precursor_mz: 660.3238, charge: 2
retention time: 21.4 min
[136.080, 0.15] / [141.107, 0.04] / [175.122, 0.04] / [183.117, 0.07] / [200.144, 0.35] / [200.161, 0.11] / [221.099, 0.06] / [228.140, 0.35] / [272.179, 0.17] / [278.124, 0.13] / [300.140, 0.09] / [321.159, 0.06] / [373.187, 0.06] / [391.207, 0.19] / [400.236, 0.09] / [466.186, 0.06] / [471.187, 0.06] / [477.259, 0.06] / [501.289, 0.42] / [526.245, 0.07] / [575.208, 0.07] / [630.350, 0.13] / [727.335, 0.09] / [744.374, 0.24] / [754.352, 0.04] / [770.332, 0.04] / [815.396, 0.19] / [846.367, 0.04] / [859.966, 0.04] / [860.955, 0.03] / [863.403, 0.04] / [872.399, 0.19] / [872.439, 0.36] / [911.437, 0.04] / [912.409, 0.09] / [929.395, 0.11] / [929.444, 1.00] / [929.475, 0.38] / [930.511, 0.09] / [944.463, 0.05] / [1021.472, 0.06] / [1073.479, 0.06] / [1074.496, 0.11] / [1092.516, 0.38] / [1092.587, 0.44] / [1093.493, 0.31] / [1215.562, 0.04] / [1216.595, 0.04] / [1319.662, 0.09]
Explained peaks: 175.122: y1, 272.179: y2, 400.236: y4, 501.289: y5, 630.350: y6, 744.374: y7, 815.396: y8, 872.439: y9, 929.444: y10, 1092.516: y11, 228.140: b2, 391.207: b3, 727.335: y7-NH3, 911.437: y10-H2O, 912.409: y10-NH3, 1074.496: y11-H2O, 373.187: b3-H2O, 200.144: a2, 1319.662: p, 221.099: int(YG), 278.124: int(YGG), 300.140: int(GGAN), 136.080: imm(Y)
ID: NLYGGANETGAPR
Estimated confidence: 99%
Mass error: +4.9 ppm | Intensity explained: 65% | Bonds covered: 10 of 12 | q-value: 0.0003 | Precursor neutral mass: 1318.633 Da | Order not fixed by the main ion series: N1-L2, G10-A11

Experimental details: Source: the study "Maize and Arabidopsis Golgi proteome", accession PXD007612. Organisms in this study: Arabidopsis thaliana and Zea mays. Protein digestion was performed with trypsin. Recorded on TripleTOF 5600.